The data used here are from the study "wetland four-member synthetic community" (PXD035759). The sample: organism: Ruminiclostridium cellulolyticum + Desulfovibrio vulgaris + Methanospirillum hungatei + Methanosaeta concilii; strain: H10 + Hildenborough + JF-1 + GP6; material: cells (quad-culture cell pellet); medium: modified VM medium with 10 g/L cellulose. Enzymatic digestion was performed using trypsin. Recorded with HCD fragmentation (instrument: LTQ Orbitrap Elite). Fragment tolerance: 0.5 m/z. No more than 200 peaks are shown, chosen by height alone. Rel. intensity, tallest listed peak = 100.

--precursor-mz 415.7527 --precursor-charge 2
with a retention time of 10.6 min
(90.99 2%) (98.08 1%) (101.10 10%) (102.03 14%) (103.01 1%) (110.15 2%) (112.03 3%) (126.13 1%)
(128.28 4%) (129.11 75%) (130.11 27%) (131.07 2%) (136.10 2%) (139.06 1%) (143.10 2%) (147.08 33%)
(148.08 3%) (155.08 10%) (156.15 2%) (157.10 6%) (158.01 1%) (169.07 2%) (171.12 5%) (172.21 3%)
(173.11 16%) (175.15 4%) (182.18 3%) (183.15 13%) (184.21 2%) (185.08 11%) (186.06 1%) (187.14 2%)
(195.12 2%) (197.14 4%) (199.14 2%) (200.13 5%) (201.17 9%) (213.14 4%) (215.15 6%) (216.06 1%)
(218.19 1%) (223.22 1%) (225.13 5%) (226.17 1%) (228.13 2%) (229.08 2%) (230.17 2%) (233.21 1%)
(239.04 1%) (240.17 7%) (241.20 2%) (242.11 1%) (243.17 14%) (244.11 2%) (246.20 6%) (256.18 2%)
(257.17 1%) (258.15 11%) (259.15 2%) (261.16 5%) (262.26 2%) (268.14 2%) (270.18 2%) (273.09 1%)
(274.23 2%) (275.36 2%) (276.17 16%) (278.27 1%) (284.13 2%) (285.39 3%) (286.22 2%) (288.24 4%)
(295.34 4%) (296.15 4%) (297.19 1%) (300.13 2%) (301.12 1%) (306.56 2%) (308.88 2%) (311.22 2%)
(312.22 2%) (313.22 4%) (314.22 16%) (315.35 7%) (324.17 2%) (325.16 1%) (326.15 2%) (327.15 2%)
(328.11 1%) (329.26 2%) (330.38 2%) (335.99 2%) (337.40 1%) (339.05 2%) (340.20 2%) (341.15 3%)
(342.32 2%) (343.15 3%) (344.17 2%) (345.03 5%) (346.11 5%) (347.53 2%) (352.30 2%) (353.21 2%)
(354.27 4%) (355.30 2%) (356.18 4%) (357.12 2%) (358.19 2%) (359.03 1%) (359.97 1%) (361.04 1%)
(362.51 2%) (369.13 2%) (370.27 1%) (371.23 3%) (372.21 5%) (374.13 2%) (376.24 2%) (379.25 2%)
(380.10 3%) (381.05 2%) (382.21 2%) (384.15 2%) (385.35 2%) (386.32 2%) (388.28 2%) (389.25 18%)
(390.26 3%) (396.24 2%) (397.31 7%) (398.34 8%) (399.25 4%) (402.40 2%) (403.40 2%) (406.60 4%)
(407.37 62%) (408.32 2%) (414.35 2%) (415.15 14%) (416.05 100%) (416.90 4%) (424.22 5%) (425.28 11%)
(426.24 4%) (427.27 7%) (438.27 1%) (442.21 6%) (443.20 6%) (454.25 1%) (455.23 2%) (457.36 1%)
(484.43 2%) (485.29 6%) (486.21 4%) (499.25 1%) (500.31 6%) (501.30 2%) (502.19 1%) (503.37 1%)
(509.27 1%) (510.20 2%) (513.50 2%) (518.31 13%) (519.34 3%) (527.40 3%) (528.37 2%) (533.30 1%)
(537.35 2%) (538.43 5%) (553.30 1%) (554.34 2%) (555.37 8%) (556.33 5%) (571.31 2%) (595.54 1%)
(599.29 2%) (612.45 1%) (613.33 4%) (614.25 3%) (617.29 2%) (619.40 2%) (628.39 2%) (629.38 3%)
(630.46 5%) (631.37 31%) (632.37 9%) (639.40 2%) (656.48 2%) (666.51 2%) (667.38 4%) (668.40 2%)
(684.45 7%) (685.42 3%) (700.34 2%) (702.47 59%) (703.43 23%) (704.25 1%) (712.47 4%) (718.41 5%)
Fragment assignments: y_1 at 147.08 | y_2 at 276.17 | y_3 at 389.25 | y_4 at 518.31 | y_5 at 631.37 | y_6 at 702.47 | b_2 at 200.13 | b_3 at 313.22 | b_5 at 555.37 | b_6 at 684.45 | y_1-H2O at 129.11 | y_2-H2O at 258.15 | b_2-H2O at 182.18 | b_2-NH3 at 183.15 | b_4-NH3 at 425.28 | b_5-H2O at 537.35 | a_1 at 101.10 | y_3 isotope at 390.26 | b_4-NH3 isotope at 426.24 | y_4 isotope at 519.34 | y_5 isotope at 632.37 | y_6 isotope at 703.43
Best match: KAIELEK
How sure: 99%
Modified residues: none | Molecular formula: C37H67N9O12 | Calculated monoisotopic mass: 829.4909 Da | Precursor error: -0.1 ppm | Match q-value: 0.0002 | Species: Ruminiclostridium cellulolyticum